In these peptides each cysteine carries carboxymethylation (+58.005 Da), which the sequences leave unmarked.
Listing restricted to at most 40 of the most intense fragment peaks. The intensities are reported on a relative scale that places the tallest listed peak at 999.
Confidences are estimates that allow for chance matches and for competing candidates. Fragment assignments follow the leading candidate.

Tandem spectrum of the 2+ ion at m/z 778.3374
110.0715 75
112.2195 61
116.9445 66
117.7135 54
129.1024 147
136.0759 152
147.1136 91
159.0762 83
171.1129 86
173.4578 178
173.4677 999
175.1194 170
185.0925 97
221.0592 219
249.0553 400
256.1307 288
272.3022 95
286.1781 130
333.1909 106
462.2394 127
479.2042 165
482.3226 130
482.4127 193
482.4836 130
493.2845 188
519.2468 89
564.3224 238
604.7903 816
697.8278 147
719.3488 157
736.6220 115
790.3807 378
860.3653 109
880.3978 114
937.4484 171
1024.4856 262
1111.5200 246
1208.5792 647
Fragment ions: y1+ +R = 175.12; y3+ +SA = 333.19; y4+ +E = 462.24; y6+ +QE = 719.35; y7+ +A = 790.38; y8+ +F = 937.45; y9+ +S = 1024.49; y10+ +S = 1111.52; y11+ +P = 1208.58; y11++ = 604.79; b2+ +SC = 249.06; a2+ = 221.06
ID: SCVPSSFAQEESAR
Confidence: high, 99%
Monoisotopic mass: 1554.6620 Da; Error: -1.1 ppm; Backbone bonds with an ion: 10 of 13; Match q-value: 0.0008; Measured neutral mass: 1554.660 Da; Residues the ladder does not order: S1-C2, Q9-E10, S12-A13

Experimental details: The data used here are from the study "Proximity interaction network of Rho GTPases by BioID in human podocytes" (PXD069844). Species sampled: Homo sapiens. Sample details: material: immortalized podocytes, streptavidin pulldown; treatment: BioID bait Rac1; genotype: nucleotide-free mutant. The peptides come from proteins digested with trypsin. For these measurements the instrument was Orbitrap Fusion.